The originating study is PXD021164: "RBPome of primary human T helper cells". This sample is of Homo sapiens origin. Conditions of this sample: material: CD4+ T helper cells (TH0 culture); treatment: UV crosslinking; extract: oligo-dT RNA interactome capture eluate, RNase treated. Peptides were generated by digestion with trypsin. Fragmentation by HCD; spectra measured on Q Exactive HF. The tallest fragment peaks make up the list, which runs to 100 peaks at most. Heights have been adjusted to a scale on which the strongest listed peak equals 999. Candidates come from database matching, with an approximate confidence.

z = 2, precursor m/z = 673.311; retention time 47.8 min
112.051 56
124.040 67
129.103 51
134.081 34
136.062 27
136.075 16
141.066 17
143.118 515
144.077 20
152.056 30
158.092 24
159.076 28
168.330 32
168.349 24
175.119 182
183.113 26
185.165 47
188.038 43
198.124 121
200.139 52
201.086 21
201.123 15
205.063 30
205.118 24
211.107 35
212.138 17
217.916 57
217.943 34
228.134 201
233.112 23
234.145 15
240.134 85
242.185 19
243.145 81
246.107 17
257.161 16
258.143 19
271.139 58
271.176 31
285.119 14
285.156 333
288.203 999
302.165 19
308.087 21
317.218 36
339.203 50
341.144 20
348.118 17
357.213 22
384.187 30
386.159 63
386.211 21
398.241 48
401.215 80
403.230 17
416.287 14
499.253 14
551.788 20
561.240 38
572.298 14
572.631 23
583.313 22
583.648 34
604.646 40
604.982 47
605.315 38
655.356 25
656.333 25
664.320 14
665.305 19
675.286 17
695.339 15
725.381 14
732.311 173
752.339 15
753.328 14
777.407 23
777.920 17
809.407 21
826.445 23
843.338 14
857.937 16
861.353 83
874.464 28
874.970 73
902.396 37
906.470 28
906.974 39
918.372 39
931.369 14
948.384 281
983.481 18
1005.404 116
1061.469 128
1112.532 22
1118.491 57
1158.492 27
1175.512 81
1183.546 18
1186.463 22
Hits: unknown